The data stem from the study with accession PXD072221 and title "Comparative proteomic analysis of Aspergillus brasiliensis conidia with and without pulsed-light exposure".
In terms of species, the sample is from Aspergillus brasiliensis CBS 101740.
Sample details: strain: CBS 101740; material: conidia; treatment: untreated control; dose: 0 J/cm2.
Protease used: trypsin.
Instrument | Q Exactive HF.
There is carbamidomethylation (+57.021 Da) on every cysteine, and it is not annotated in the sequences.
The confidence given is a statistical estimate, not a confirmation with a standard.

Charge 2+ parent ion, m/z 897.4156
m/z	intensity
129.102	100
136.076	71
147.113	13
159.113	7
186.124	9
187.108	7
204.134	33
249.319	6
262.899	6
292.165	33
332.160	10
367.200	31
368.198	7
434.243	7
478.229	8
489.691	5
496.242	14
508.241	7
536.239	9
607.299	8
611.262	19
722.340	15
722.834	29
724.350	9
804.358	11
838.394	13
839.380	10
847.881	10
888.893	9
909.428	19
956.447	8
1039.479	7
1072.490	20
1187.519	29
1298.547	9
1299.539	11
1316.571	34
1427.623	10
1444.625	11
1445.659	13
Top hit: VSYKEDYANLDEYGK
Estimated probability: 99%
Monoisotopic mass: 1792.8156 Da
Precursor error: +0.6 ppm
Explained intensity: 91%
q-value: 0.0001
Protein: Plasma membrane ATPase (ASPBRDRAFT_131155, A0A1L9UCL1)
Residues: 35-49
Organism: Aspergillus brasiliensis
Observed mass: 1792.817 Da
Explained peaks:
129.102	100	y1-H2O
136.076	71	immonium Y
147.113	13	y1
159.113	7	a2
186.124	9	y2-H2O
187.108	7	b2
204.134	33	y2
249.319	6	?
262.899	6	?
292.165	33	int YK
332.160	10	b3-H2O
367.200	31	y3
368.198	7	?
434.243	7	?
478.229	8	y4-H2O
489.691	5	?
496.242	14	y4
508.241	7	int SYKE
536.239	9	int YKED
607.299	8	b5
611.262	19	y5
722.340	15	b6
722.834	29	y12++
724.350	9	y6
804.358	11	y13++
838.394	13	y7
839.380	10	y14-NH3++
847.881	10	y14++
888.893	9	p-NH3++
909.428	19	y8
956.447	8	b8
1039.479	7	?
1072.490	20	y9
1187.519	29	y10
1298.547	9	y11-H2O
1299.539	11	y11-NH3
1316.571	34	y11
1427.623	10	b12
1444.625	11	?
1445.659	13	?